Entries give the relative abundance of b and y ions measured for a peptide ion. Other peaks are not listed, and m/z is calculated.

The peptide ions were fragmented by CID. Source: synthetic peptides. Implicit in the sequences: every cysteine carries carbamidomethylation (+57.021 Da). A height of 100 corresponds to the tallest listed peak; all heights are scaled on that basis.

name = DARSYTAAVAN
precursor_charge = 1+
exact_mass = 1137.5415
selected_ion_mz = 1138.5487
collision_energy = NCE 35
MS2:
343.172   1% b3; 593.268   2% b5; 765.353   2% b7; 836.390   4% b8; 935.458   10% b9; 952.485   4% y9; 1006.495   95% b10; 1023.522   100% y10

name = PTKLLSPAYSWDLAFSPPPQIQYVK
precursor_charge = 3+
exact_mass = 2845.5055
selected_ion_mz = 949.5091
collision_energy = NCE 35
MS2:
327.203   2% b3; 389.727   1% y6++; 409.245   2% y3; 438.253   2% y7++; 440.287   2% b4; 486.779   5% y8++; 535.306   39% y9++; 537.303   4% y4
553.371   5% b5; 578.822   5% y10++; 622.837   2% b11++; 640.403   15% b6; 650.387   4% y5; 680.351   4% b12++; 687.874   1% y12++; 737.456   4% b7
744.417   1% y13++; 772.411   6% b14++; 778.446   2% y6; 801.930   2% y14++; 808.493   5% b8; 845.946   7% b15++; 875.499   16% y7; 889.462   32% b16++
894.970   2% y15++; 937.988   6% b17++; 938.486   5% y16++; 971.556   4% b9; 972.551   18% y8; 1035.041   2% b19++; 1055.536   2% y18++; 1058.588   3% b10
1069.604   100% y9; 1099.070   1% b20++; 1104.062   1% y19++; 1147.578   4% y20++; 1155.612   5% b21++; 1156.636   39% y10; 1204.120   1% y21++; 1219.641   4% b22++
1244.667   1% b11; 1301.173   2% b23++; 1303.704   14% y11; 1350.707   4% b24++; 1359.694   4% b12; 1374.742   4% y12; 1375.234   4% y24++; 1487.826   1% y13
1543.816   3% b14; 1690.884   3% b15; 1777.916   8% b16

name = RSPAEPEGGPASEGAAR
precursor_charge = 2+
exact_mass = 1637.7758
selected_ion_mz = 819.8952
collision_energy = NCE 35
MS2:
244.140   2% b2; 374.215   25% y4; 412.230   8% b4; 503.257   1% y5; 525.254   3% b11++; 541.273   65% b5; 549.762   1% y12++; 590.289   7% y6
638.326   2% b6; 661.326   2% y7; 697.321   2% b15++; 698.329   3% y15++; 741.845   2% y16++; 758.379   6% y8; 767.368   42% b7; 824.390   1% b8
872.422   53% y10; 881.411   7% b9; 1001.465   1% y11; 1049.501   15% b11; 1098.517   100% y12; 1136.533   4% b12; 1227.560   2% y13; 1265.576   27% b13
1298.597   2% y14; 1322.597   2% b14; 1393.634   5% b15; 1395.650   22% y15; 1464.671   15% b16; 1482.682   15% y16

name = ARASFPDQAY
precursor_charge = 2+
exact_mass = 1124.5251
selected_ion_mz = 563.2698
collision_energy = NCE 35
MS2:
182.081   10% y1; 253.118   9% y2; 381.177   2% y3; 386.215   3% b4; 437.214   11% b8++; 472.733   100% b9++; 496.204   1% y4; 533.283   42% b5
593.257   35% y5; 630.336   1% b6; 740.325   3% y6; 745.363   5% b7; 873.421   21% b8; 898.394   2% y8; 944.458   28% b9

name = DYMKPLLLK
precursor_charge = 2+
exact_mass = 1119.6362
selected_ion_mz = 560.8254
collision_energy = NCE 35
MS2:
260.197   19% y2; 279.098   24% b2; 356.260   4% y6++; 373.281   4% y3; 374.689   2% b6++; 410.138   7% b3; 421.780   28% y7++; 431.231   3% b7++
486.365   4% y4; 487.773   3% b8++; 503.312   100% y8++; 538.233   7% b4; 583.418   83% y5; 635.286   2% b5; 711.513   57% y6; 748.370   5% b6
842.553   52% y7; 861.454   23% b7; 974.538   31% b8

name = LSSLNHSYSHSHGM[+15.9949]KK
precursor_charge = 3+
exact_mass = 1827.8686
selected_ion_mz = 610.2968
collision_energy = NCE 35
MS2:
201.123   4% b2; 464.227   8% y8++; 479.265   8% y4; 495.238   8% b9++; 515.282   40% b5; 545.759   12% y9++; 563.767   12% b10++; 589.275   100% y10++
652.341   8% b6; 657.804   16% y11++; 703.356   20% y6; 704.324   4% b13++; 714.826   48% y12++; 739.373   12% b7; 771.368   28% y13++; 777.841   4% b14++
814.884   36% y14++; 840.414   8% y7; 841.889   60% b15++; 858.400   44% y15++; 989.469   4% b9

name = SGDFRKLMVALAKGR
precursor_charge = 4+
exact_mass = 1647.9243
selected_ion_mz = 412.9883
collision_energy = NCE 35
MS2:
145.061   3% b2; 216.140   3% y4++; 231.122   2% b6+++; 232.140   9% y2; 260.088   6% b3; 272.682   4% y5++; 308.200   5% y6++; 320.200   4% y9+++
346.180   2% b6++; 357.735   11% y7++; 360.235   16% y3; 362.899   2% y10+++; 369.199   2% b10+++; 402.722   5% b7++; 423.255   12% y8++; 431.272   18% y4
463.955   100% y12+++; 468.242   2% b8++; 479.797   15% y9++; 502.298   81% y13+++; 517.776   2% b9++; 521.305   78% y14+++; 543.844   1% y10++; 544.357   12% y5
553.295   8% b10++; 563.257   1% b5; 609.837   4% b11++; 615.394   9% y6; 645.355   2% b12++; 691.352   4% b6; 714.462   2% y7

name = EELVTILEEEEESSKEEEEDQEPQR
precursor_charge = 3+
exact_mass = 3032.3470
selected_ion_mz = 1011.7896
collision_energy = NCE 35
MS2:
372.177   3% b3; 400.230   21% y3; 471.245   3% b4; 529.273   11% y4; 572.293   2% b5; 644.768   1% y10++; 657.331   9% y5; 685.377   5% b6
708.815   6% y11++; 752.332   7% y12++; 772.358   15% y6; 795.848   11% y13++; 798.461   3% b7; 860.369   5% y14++; 901.401   12% y7; 924.890   4% y15++
927.503   3% b8; 937.941   6% b16++; 989.411   4% y16++; 1002.463   1% b17++; 1030.444   11% y8; 1053.933   22% y17++; 1066.984   2% b18++; 1118.454   40% y18++
1159.486   5% y9; 1174.996   100% y19++; 1185.589   1% b10; 1189.019   3% b20++; 1231.538   35% y20++; 1253.048   12% b21++; 1282.062   96% y21++; 1288.529   3% y10
1314.631   2% b11; 1317.569   30% b22++; 1331.596   24% y22++; 1388.138   15% y23++; 1430.125   4% b24++; 1443.674   2% b12

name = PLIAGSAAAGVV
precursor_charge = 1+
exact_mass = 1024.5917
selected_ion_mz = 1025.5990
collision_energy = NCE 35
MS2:
395.265   2% b4; 452.287   3% b5; 539.319   3% b6; 574.320   1% y7; 610.356   4% b7; 631.341   1% y8; 681.393   13% b8; 702.378   1% y9
752.430   24% b9; 809.452   25% b10; 908.520   100% b11